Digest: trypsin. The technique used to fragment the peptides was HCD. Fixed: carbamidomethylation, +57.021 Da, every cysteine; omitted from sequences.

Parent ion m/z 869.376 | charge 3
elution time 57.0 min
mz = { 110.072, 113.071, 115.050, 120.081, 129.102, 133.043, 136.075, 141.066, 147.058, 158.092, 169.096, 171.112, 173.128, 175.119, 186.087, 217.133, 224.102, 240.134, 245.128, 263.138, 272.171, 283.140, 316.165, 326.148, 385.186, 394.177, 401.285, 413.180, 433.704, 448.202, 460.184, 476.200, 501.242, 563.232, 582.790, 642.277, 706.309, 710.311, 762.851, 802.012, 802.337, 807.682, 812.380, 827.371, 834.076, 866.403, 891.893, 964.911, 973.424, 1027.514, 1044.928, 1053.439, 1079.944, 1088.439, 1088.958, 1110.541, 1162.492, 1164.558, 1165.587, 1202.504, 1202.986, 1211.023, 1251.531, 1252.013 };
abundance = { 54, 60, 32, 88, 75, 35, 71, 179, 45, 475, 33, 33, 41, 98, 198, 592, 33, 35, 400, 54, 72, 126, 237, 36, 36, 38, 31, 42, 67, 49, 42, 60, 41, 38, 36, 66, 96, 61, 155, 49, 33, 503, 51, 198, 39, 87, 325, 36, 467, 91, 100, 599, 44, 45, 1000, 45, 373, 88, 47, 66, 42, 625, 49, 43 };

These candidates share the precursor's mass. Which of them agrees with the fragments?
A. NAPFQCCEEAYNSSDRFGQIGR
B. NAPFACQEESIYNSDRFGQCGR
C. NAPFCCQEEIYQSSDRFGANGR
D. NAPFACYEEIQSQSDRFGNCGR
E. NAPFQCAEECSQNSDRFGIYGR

The answer is D, NAPFACYEEIQSQSDRFGNCGR. Ion matches (b and y): 6 for A, 9 for B, 6 for C, 17 for D and 6 for E.

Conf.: 99%
Identified fragments: y1 (175.119); y5 (563.232); y7 (866.403); y7^2 (433.704); y11^2 (642.277); y12^2 (706.309); y13^2 (762.851); y14^2 (827.371); y15^2 (891.893); y16^2 (973.424); y17^2 (1053.439); y18^2 (1088.958); y19^2 (1162.492); y20^2 (1211.023); y20^3 (807.682); b2 (186.087); b3 (283.140); b5 (501.242); y16-17^2 (964.911); y17-17^2 (1044.928); y18-18^2 (1079.944); y20-17^2 (1202.504); b4-17 (413.180); a2 (158.092); int AP (169.096); int PF-28 (217.133); int PF (245.128); int APF (316.165); imm. F (120.081); imm. C(cam) (133.043); imm. Y (136.075)